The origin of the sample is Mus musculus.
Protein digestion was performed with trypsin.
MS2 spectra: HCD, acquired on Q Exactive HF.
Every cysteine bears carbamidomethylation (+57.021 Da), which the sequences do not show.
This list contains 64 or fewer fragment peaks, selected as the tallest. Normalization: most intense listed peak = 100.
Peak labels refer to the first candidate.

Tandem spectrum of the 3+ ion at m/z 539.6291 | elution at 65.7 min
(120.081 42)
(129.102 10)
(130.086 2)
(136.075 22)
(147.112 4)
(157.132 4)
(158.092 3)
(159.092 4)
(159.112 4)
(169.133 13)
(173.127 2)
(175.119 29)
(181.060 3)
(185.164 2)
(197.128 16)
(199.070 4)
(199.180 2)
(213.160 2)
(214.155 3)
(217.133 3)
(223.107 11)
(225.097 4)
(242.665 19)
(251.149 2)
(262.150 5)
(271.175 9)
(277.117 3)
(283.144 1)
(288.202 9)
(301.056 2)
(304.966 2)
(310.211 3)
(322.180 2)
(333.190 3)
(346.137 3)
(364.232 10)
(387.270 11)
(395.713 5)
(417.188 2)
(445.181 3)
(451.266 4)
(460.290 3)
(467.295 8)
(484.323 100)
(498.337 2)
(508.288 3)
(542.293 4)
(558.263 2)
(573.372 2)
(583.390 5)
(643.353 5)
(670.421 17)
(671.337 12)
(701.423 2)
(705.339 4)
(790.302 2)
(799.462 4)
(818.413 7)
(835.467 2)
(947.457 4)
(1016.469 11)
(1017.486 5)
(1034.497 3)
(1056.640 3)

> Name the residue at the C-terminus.
Arginine, written R.

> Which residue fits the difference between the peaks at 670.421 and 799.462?
Observed 129.041, residue mass 129.043, matched to glutamate (E).

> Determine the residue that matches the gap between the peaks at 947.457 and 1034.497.
The step is 87.040; serine (S) has residue mass 87.032 and matches it.

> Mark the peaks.
y(1)+: 175.119
y(2)+: 288.202
y(3)+: 387.270
y(4)+: 484.323
y(4)++: 242.665
y(5)+: 583.390
y(6)+: 670.421
y(7)+: 799.462
b(3)+: 364.232
b(4)+: 451.266
b(5)+: 508.288
b(7)+: 818.413
b(8)+: 947.457
b(9)+: 1034.497
y(1)-NH3+: 158.092
y(2)-NH3+: 271.175
y(4)-NH3+: 467.295
b(4)-H2O++: 217.133
b(9)-H2O+: 1016.469
a(2)+: 199.180
internal VP-CO: 169.133
internal VL-CO: 185.164
internal VP: 197.128
internal VL: 213.160
internal HS: 225.097
internal LH: 251.149
internal FE: 277.117
internal PVL: 310.211
internal HSGY: 445.181
F immonium: 120.081
Y immonium: 136.075

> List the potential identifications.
{"LLHSGYFESVPVLR": "99%"}

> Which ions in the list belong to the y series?
y1, y2, y3, y4, y5, y6 and y7.

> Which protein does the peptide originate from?
Caprin-2 (Caprin2, Q05A80), residues 227 to 240.

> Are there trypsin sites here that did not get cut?
Zero.